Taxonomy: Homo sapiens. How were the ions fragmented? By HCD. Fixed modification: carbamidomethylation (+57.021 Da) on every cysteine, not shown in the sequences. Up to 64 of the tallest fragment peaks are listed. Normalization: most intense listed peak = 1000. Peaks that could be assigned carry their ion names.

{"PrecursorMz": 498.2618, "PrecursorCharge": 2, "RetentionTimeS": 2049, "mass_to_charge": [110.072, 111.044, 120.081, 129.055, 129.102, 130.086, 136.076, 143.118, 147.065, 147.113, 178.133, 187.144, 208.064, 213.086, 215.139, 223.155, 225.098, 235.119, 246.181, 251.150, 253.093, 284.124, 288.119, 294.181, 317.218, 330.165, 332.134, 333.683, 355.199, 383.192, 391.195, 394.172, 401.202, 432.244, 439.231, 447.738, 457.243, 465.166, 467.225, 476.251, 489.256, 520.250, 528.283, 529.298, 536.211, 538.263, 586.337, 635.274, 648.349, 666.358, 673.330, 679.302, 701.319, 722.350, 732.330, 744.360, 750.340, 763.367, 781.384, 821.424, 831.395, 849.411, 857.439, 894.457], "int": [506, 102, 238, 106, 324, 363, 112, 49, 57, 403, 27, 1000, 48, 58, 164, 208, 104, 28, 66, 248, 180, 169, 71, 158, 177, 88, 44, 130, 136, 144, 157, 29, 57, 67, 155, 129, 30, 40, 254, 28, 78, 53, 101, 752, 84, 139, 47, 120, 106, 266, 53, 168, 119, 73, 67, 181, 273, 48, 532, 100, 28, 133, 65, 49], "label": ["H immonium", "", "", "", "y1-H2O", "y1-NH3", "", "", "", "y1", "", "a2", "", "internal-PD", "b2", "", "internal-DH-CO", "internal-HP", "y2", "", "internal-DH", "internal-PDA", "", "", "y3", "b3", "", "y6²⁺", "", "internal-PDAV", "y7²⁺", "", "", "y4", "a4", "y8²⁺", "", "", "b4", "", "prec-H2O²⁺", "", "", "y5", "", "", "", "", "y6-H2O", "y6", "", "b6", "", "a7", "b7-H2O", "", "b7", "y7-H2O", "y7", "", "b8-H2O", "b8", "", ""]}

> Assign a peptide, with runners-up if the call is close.
TLDHPDAVK
Estimated confidence: 0.99
Could also be: none in contention

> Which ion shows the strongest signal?
That peak, m/z 187.144, is a2: the first 2 residues (TL), charge 1+, minus CO.

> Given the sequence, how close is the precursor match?
The calculated m/z is 498.2615, so the error is +0.7 ppm.